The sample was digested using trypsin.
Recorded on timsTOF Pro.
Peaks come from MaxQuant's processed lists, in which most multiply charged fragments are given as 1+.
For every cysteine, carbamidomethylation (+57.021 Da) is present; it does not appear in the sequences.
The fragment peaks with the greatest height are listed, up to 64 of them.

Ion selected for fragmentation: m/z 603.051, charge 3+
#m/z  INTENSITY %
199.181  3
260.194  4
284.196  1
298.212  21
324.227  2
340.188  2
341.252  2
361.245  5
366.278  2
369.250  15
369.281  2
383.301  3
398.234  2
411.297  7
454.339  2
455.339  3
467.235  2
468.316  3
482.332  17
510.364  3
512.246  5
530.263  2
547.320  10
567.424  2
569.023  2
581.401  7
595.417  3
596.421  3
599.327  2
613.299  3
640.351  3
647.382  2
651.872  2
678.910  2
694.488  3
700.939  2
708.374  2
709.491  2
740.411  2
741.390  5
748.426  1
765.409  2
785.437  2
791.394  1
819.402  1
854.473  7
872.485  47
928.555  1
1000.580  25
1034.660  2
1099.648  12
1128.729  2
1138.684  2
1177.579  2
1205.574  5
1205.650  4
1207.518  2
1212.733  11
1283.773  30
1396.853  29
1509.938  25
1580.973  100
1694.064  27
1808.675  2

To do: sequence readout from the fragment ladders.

The 3+ precursor at m/z 603.051 corresponds to a neutral mass of 1806.131 Da.

y ladder (C-terminus first), start = water + proton (19.018):
y2 260.194: +241.176 = a gap consistent with K + L/I
y3 361.245: +101.051 = T
y4 547.320: +186.075 = W
y ion 872.485: +325.165 = residues left unassigned
y ion 1000.580: +128.095 = K
y ion 1099.648: +99.068 = V
y ion 1212.733: +113.085 = L/I
y ion 1283.773: +71.040 = A
y ion 1396.853: +113.080 = L/I
y ion 1509.938: +113.085 = L/I
y ion 1580.973: +71.035 = A
y ion 1694.064: +113.091 = L/I
MH+ - last y ion: 113.07 = L/I

b ladder from the N-terminus, baseline proton = 1.007:
b ion 298.212: +297.205 = residues left unassigned
b ion 411.297: +113.085 = L/I
b ion 595.417: +184.120 = a gap consistent with A + L/I

Putting the steps together: LLALLALVK<gap 325.165>WT<gap 241.176>. This is not a full sequence. Mass does not tell L from I, so L stands for either.

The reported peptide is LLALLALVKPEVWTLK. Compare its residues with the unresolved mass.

Gap 325.165 -> PEV (325.164)
Gap 241.176 -> LK (241.179)
The peptide's calculated mass is 1806.138 Da.

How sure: 0.99
Assigned peaks: 199.181 -> a2; 260.194 -> y2; 284.196 -> int. ALV; 298.212 -> b3; 341.252 -> int. LVK; 361.245 -> y3; 369.250 -> int. ALLA; 383.301 -> a4; 411.297 -> b4; 512.246 -> int. PEVW; 547.320 -> y4; 567.424 -> a6; 595.417 -> b6; 613.299 -> int. PEVWT; 854.473 -> y7-H2O; 872.485 -> y7; 1000.580 -> y8; 1099.648 -> y9; 1212.733 -> y10; 1283.773 -> y11; 1396.853 -> y12; 1509.938 -> y13; 1580.973 -> y14; 1694.064 -> y15